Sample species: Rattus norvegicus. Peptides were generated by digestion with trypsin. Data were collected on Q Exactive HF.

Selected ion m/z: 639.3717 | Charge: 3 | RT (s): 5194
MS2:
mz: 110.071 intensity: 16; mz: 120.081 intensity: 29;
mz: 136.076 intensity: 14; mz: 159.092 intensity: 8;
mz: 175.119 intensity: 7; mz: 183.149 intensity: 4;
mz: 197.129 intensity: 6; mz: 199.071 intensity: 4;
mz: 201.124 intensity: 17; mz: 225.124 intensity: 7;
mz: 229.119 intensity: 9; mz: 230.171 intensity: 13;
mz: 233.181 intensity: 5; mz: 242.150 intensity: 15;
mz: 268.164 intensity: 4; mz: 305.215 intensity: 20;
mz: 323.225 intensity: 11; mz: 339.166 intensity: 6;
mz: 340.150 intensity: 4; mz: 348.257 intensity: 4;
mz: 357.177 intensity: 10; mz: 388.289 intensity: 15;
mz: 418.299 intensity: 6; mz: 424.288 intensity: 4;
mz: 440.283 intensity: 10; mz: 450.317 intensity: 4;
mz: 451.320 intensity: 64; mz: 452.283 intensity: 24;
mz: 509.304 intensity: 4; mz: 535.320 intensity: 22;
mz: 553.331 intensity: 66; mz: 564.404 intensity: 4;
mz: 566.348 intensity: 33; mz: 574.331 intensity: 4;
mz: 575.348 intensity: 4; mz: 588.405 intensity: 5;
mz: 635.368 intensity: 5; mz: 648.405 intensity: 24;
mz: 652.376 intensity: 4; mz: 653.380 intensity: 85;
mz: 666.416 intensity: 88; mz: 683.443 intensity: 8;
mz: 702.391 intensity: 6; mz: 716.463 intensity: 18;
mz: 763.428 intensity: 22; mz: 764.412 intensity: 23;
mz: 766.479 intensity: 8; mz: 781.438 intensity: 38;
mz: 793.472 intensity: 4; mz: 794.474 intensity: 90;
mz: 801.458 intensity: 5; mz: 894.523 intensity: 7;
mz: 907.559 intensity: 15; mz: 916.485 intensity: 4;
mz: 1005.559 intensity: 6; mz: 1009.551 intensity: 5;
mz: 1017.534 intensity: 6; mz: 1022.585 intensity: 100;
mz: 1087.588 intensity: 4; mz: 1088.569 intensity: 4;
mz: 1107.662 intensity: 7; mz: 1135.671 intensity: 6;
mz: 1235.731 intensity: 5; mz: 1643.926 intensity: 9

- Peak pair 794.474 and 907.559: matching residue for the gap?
  Difference 113.085, in line with leucine or isoleucine (L/I) (residue mass 113.084).

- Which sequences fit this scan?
  [+304.2071]-FTLQLDIQSDK[+304.2071]
Reliability: near certain, 99%
Not ruled out: none

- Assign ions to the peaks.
  120.081: imm. F
201.124: int LD-CO
229.119: int LD
242.150: int LQ
305.215: whole tag
357.177: int QLD
424.288: a1
451.320: y1
452.283: b1
535.320: b2-H2O
553.331: b2
566.348: y2
635.368: y3-H2O
648.405: b3-H2O
653.380: y3
666.416: b3
763.428: y4-H2O
764.412: y4-NH3
766.479: a4
781.438: y4
794.474: b4
894.523: y5
907.559: b5
1005.559: b6-NH3
1009.551: y6
1022.585: b6
1135.671: b7

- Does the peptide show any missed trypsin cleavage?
  It has none.

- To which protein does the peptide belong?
  Ubiquitin carboxyl-terminal hydrolase 10 (Usp10, Q3KR59), residues 625 to 635.

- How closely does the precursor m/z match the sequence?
  Calculated m/z 639.3710 implies an error of +1.1 ppm.

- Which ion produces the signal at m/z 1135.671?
  The peak at m/z 1135.671 is assigned to b7, which represents the first 7 residues (FTLQLDI), charge 1+.